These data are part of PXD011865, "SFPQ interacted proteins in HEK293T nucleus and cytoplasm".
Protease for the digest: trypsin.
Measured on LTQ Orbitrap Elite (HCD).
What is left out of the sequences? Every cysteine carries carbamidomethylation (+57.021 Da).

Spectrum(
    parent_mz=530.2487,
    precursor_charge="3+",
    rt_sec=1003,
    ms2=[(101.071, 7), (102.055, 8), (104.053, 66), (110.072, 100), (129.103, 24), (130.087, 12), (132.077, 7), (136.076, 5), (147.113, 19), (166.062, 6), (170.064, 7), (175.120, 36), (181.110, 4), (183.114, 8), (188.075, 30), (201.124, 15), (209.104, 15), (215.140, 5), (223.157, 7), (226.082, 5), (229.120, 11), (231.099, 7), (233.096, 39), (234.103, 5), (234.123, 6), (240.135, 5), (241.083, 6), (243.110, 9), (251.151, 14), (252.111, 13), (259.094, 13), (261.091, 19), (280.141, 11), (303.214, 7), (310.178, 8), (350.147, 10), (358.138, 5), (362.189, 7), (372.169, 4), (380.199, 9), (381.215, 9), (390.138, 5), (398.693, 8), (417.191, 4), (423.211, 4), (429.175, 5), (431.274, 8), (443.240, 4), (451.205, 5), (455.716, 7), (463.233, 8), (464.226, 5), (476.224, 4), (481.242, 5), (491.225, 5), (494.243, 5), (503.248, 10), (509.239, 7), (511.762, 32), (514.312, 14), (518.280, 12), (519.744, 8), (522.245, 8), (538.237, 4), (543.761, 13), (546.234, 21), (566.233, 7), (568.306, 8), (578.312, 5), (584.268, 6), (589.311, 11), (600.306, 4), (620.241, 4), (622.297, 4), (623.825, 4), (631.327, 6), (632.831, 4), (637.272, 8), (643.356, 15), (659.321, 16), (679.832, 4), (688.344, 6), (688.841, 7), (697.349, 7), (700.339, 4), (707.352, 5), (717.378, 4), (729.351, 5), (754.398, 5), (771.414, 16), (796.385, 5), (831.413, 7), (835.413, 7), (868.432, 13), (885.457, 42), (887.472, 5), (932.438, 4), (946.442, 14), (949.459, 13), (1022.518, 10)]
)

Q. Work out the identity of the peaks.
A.
y(1) +R: 175.12
y(2) +K: 303.21
y(3) +Q: 431.27
y(4) +M[+15.9949]: 578.31
y(5) +E: 707.35
y(6) +Q: 835.41
y(7) +N: 949.46
y(8)²⁺ +H: 543.76
y(9)²⁺ +L: 600.31
y(11)²⁺ +EE: 729.35
b(2) +ME: 261.09
b(3) +E: 390.14
y(4)-CH4SO: 514.31
y(5)-CH4SO: 643.36
y(6)-CH4SO: 771.41
y(7)-CH4SO: 885.46
y(7)-NH3: 932.44
y(8)-CH4SO: 1022.52
y(8)-CH4SO²⁺: 511.76
y(9)-CH4SO²⁺: 568.31
y(11)-CH4SO²⁺: 697.35
a(2): 233.10
EELH internal: 509.24
immonium Q: 101.07
immonium E: 102.06
immonium M: 104.05
immonium H: 110.07

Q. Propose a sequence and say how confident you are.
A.
1) MEELHNQEM[+15.9949]QKR (prob. 99%)

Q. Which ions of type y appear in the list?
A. y1, y2, y3, y4, y5, y6, y7, y8, y9 and y11.